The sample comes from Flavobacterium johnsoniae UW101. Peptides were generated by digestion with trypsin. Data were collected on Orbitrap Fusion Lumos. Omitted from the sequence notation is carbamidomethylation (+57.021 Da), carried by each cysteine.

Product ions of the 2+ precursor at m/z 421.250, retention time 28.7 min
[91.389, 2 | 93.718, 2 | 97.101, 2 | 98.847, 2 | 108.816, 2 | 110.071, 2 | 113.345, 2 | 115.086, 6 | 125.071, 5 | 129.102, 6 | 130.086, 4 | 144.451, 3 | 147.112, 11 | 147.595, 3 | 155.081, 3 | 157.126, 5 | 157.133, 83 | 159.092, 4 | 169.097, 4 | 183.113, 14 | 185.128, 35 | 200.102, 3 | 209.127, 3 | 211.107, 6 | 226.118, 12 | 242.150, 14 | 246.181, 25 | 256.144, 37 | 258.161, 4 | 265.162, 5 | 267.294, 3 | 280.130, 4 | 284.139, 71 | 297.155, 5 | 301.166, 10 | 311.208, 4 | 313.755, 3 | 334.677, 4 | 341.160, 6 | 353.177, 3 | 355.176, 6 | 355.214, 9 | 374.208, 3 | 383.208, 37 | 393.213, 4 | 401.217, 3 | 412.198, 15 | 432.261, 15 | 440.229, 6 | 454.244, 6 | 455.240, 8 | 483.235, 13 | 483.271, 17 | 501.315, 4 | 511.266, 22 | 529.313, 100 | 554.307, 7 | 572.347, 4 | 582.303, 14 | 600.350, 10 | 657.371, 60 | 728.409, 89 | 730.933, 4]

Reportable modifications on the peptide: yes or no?
None to report.

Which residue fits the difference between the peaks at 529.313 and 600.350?
Difference 71.037, in line with alanine (A) (residue mass 71.037).

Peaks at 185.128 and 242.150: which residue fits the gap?
Difference 57.022, in line with glycine (G) (residue mass 57.021).

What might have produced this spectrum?
IAGAPWVK (high, 99%)

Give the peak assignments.
529.313 y(4), 728.409 y(7), 157.133 a(2), 284.139 int(PW), 657.371 y(6), 383.208 int(PWV), 256.144 int(PW-CO), 185.128 b(2), 246.181 y(2), 412.198 int(GAPW), 432.261 y(3), 242.150 b(3), 226.118 int(GAP), 147.112 y(1), 600.350 y(5), 129.102 y(1)-H2O, 454.244 int(APWV), 355.176 int(APW), 265.162 y(4)++, 297.155 int(AGAP), 159.092 imm(W), 169.097 int(AP), 130.086 y(1)-NH3, 200.102 int(AGA)